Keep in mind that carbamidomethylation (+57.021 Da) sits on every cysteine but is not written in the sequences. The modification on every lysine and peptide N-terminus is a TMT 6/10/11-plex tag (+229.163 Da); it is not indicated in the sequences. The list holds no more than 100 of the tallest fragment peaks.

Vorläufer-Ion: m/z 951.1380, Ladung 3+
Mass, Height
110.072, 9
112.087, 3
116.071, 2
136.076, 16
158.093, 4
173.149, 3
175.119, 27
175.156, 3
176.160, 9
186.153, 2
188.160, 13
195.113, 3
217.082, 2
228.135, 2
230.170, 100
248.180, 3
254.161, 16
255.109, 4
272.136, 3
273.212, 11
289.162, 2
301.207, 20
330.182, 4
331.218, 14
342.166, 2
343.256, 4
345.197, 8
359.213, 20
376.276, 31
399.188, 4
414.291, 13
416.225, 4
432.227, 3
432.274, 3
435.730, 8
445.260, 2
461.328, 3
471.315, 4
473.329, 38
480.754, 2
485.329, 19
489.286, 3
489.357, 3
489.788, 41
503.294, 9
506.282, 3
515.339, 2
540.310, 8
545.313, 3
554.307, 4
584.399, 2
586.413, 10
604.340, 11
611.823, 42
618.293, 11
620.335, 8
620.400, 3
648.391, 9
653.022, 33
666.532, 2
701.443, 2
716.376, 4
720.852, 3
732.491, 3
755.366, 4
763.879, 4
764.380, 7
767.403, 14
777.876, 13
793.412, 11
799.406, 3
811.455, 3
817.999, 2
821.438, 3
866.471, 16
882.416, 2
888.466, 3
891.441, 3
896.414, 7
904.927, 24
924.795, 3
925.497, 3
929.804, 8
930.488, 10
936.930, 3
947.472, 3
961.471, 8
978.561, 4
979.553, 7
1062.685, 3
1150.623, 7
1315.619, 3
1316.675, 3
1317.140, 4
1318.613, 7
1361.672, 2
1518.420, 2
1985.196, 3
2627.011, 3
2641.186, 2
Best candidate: EFKDEDW[+31.9898]NM[+15.9949]GNIVYTLTNR, 90%
Modified residues: dioxidation on W7 and oxidation on M9
Formula: C119[13C]8H193N29[15N]2O41S
Matched intensity: 43%
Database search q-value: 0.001
Order not fixed by the main ion series: G10-N11, L16-T17
Labelled peaks:
- 112.087: imm(R-NH3)
- 136.076: imm(Y)
- 158.093: y1-NH3
- 175.119: y1
- 230.170: tag ion
- 272.136: y2-NH3
- 289.162: y2
- 331.218: a1
- 359.213: b1
- 432.274: b3 2+
- 489.788: b4 2+
- 503.294: y4
- 506.282: b2
- 554.307: b5 2+
- 604.340: y5
- 611.823: b6 2+
- 720.852: b7 2+
- 767.403: y6
- 777.876: b8 2+
- 866.471: y7
- 929.804: precursor-CH4SO 3+
- 936.930: b11 2+
- 978.561: b4
- 979.553: y8
- 1150.623: y10

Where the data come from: The specimen is from Mus musculus. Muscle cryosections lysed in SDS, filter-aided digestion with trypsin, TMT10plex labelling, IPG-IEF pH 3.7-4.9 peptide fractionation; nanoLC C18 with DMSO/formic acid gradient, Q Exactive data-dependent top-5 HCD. The sample: strain: C57BL/6 background; material: tibialis anterior muscle; health: mixed: healthy and Duchenne muscular dystrophy models; time: 80 weeks of age; multiplexed genotypes: wild type, mdx, mdx52 (3 mice each); fraction: IEF fraction 35. Digestion of the proteins employed trypsin. Note that the data were acquired on Q Exactive with HCD fragmentation.